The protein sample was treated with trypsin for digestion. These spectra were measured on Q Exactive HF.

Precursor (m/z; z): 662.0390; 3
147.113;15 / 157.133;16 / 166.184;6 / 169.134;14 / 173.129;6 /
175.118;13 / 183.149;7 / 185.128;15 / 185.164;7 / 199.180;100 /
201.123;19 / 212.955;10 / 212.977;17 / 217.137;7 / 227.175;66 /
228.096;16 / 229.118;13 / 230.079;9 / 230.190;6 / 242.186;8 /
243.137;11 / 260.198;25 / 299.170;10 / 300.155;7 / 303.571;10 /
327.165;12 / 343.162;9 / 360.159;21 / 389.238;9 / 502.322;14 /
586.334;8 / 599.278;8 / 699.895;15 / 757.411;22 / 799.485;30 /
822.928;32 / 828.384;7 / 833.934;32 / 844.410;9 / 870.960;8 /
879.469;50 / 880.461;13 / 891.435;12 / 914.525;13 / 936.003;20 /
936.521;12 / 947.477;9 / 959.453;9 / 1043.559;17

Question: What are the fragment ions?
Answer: {"y1 +K": 147.113, "y2 +L": 260.198, "y3 +E": 389.238, "y4 +L": 502.322, "y7 +PTV": 799.485, "y8 +D": 914.525, "y9 +E": 1043.559, "y12^2 +LNK": 699.895, "y13^2 +D": 757.411, "y14^2 +M": 822.928, "y15^2 +L": 879.469, "y16^2 +L": 936.003, "b2 +IL": 227.175, "y2-18": 242.186, "y15-17^2": 870.960, "a2": 199.180, "internal TV-28": 173.129, "internal TV": 201.123, "internal DL": 229.118, "internal DLN": 343.162, "internal LMD": 360.159}

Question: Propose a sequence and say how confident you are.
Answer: ILLMDLNKEDPTVLELK (0.99)